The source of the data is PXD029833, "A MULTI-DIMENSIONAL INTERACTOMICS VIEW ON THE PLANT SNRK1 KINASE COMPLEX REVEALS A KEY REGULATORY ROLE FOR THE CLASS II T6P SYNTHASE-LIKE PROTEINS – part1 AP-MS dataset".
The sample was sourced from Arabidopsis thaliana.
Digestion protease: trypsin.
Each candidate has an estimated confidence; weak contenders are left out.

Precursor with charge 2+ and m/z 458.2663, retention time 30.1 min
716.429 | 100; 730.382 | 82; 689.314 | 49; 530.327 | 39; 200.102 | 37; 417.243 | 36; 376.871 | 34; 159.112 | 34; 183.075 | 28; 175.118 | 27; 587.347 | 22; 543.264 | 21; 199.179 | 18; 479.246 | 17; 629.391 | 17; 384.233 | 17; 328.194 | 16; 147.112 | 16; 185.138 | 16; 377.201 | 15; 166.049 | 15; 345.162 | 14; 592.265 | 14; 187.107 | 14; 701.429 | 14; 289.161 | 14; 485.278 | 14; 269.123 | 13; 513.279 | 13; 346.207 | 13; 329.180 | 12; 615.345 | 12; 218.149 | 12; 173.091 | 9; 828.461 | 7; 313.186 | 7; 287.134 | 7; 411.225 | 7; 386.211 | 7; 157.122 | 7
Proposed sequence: AQSVIAQAK (0.99)
Molecular formula: C39H70N12O13 | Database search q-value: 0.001 | Stretches of unproven order: A1-Q2
Matched peaks:
ion	m/z
y7	716.429
y5	530.327
b2	200.102
y4	417.243
b2-NH3	183.075
y6	629.391
y3-H2O	328.194
y1	147.112
b3-H2O	269.123
y3	346.207
y3-NH3	329.180
y2	218.149
IAQ internal	313.186
b3	287.134